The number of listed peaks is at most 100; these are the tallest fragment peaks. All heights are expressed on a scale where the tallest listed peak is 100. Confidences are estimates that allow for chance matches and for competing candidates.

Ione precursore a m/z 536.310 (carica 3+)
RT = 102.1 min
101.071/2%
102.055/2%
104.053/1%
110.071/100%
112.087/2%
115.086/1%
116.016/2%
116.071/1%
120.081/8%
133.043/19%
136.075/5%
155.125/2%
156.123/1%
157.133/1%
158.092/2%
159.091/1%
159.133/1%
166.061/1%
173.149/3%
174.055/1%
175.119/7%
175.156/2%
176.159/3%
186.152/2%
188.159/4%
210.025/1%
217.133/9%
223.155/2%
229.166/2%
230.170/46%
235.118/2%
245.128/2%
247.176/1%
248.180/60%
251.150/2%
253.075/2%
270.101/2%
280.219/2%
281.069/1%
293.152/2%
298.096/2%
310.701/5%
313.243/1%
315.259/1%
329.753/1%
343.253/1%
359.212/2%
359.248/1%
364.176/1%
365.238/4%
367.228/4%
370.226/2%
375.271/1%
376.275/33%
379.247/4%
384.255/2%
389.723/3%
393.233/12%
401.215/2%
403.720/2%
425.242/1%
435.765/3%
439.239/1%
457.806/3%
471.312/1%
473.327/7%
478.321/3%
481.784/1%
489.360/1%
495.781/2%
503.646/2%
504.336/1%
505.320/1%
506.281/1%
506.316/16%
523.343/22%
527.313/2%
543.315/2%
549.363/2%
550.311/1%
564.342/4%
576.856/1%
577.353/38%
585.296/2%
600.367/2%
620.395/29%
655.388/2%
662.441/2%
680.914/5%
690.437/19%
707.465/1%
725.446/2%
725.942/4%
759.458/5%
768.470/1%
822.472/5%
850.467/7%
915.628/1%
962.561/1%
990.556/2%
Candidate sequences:
* [+229.1629]-YLAIC[+57.0215]HPFK[+229.1629] 50%
* [+229.1629]-YIAIC[+57.0215]HPFK[+229.1629] 50%
Precursor neutral mass: 1605.908 Da
Assigned peaks under the best match:
* 110.07 = imm(H)
* 120.08 = imm(F)
* 133.04 = imm(C(cam))
* 136.08 = imm(Y)
* 217.13 = int PF-CO
* 230.17 = cleaved tag
* 235.12 = int HP
* 245.13 = int PF
* 270.10 = int C[+57.0215]H-CO
* 298.10 = int C[+57.0215]H
* 310.70 = y(3)++
* 359.25 = y(1)-NH3
* 365.24 = a(1)
* 376.28 = y(1)
* 393.23 = b(1)
* 478.32 = a(2)
* 506.32 = b(2)
* 523.34 = y(2)
* 549.36 = a(3)
* 577.35 = b(3)
* 620.40 = y(3)
* 662.44 = a(4)
* 690.44 = b(4)
* 822.47 = a(5)
* 850.47 = b(5)

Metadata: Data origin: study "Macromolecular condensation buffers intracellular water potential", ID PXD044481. The sample was obtained from Mus musculus. Sample details: material: primary lung fibroblasts; tmt channels: control, hypoosmotic, hyperosmotic, low temperature, high temperature (duplicates) mixed in one run. Enzymatic digestion was performed using trypsin. Instrument: Q Exactive (fragmentation by HCD).